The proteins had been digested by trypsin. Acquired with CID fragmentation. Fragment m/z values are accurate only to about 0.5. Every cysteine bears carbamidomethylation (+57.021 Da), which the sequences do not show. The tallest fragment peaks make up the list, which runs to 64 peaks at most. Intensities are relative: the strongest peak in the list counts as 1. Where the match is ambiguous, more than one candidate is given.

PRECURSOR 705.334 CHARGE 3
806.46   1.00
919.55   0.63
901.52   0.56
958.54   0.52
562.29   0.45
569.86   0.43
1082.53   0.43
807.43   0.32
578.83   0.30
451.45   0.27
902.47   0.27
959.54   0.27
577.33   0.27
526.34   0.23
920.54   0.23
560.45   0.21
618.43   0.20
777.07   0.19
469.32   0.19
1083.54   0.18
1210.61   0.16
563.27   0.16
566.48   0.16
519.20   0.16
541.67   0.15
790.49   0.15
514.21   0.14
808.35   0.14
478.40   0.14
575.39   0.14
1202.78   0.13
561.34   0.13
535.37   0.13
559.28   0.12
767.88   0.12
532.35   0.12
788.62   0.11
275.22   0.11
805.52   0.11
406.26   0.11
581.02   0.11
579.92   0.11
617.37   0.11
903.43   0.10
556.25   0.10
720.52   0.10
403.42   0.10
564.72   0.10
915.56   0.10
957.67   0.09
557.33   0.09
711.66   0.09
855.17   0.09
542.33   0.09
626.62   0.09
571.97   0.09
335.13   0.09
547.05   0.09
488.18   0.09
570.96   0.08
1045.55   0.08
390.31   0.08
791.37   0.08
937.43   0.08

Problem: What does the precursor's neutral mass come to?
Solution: 2112.980 Da = 3 × (m/z − 1.00728).

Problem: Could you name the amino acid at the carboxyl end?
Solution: Lysine [K].

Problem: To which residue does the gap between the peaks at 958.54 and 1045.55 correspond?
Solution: Measured gap 87.01 versus residue mass 87.03: a match to serine (S).

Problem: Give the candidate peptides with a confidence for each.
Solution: EAHGHLYM(+15.99)NSGPEIGVASTK (secure)

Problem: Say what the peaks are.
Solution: 335.13 = y3, 406.26 = y4, 562.29 = y6, 901.52 = y9, 451.45 = y9 2+, 958.54 = y10, 1045.55 = y11, 957.67 = y18 2+, 532.35 = b5, 478.40 = b8 2+, 535.37 = b9 2+, 578.83 = b10 2+, 720.52 = b13 2+, 777.07 = b14 2+, 805.52 = b15 2+, 855.17 = b16 2+, 937.43 = b8-H2O, 569.86 = b10-H2O 2+, 514.21 = b5-H2O or y11-H2O 2+, 563.27 = y6 13C, 902.47 = y9 13C, 959.54 = y10 13C

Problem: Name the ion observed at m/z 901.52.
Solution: The signal at m/z 901.52 is annotated y9: the last 9 residues (PEIGVASTK), charge 1+.